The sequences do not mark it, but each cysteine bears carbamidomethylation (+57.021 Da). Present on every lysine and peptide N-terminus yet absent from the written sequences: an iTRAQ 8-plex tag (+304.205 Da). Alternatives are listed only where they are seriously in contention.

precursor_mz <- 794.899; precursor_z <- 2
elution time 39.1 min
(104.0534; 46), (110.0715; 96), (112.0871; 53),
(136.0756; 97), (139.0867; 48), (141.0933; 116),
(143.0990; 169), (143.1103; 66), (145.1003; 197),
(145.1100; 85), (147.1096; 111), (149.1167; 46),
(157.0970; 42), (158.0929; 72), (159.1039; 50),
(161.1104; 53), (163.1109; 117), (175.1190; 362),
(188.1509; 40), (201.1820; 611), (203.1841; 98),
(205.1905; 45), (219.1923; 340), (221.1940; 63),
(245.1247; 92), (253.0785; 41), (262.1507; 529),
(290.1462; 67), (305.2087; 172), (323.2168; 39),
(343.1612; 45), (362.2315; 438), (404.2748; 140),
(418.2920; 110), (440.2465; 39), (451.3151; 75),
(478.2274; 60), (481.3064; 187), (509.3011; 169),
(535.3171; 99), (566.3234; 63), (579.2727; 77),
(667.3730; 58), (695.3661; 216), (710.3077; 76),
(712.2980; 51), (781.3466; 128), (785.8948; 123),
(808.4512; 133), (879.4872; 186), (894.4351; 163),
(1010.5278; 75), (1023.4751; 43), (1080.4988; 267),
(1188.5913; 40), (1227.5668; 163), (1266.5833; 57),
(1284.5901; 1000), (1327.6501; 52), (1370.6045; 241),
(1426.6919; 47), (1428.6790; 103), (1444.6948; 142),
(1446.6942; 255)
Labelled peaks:
y1	175.1190
y2	262.1507
y4	478.2274
y5	579.2727
y6	710.3077
y7	781.3466
y8	894.4351
y9	1023.4751
y10	1080.4988
y11	1227.5668
b1	362.2315
b2	509.3011
b3	566.3234
b4	695.3661
b5	808.4512
b6	879.4872
b7	1010.5278
b10	1327.6501
y1-NH3	158.0929
y2-NH3	245.1247
a2	481.3064
a4	667.3730
precursor-H2O^2	785.8948
Imm-M	104.0534
Imm-R-NH3	112.0871
What it could be:
  GFGELAMTSESR (prob. 0.99)
PTMs: only the fixed ones; Molecular formula: C60[13C]7H109N18[15N]O23S; Calculated mass: 1587.7870 Da; Explained intensity: 42%; Bond coverage: 10 of 11; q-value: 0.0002; Precursor neutral mass: 1587.783 Da; Residues the ladder does not order: S9-E10

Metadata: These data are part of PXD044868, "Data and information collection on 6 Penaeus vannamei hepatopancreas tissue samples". Organism of origin: Penaeus vannamei. The sample: material: hepatopancreas; treatment: white spot syndrome virus infection; time: 12 h post infection. Digestion protease: trypsin. Spectrometer: Q Exactive HF.